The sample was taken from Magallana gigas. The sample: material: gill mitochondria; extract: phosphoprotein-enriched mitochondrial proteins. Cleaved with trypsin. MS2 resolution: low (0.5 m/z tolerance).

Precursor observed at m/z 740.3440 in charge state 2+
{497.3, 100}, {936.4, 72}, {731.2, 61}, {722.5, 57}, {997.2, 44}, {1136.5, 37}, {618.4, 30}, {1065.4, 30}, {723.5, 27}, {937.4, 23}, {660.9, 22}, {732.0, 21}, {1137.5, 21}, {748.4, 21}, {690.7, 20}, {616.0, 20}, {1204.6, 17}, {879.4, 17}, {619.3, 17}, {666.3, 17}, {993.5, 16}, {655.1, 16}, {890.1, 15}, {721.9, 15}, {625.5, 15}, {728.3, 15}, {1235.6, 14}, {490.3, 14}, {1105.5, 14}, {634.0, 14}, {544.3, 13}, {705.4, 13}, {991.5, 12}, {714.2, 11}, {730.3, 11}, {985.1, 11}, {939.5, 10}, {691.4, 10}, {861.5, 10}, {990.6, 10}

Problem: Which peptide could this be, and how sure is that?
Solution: MLVAEGMEESEVR
Reliability: 0.99
Other possibilities: n/a

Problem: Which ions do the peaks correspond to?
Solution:
490.3 → y4
544.3 → b5
618.4 → y11^2
619.3 → y5
714.2 → b7-H2O
731.2 → precursor-H2O^2
748.4 → y6
879.4 → y7
936.4 → y8
937.4 → y8 iso1
990.6 → b9
1065.4 → y9
1136.5 → y10
1137.5 → y10 iso1
1235.6 → y11

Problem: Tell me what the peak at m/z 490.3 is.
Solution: Ion: y4. m/z: 490.3. Corresponds to the last 4 residues (SEVR), charge 1+.

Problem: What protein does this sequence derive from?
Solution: Choline dehydrogenase (A0A8W8K470), residues 149 to 161; it is shared, with other genes numbering 2.

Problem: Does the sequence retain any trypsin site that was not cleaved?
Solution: No missed sites.

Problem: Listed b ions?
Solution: b5 and b9.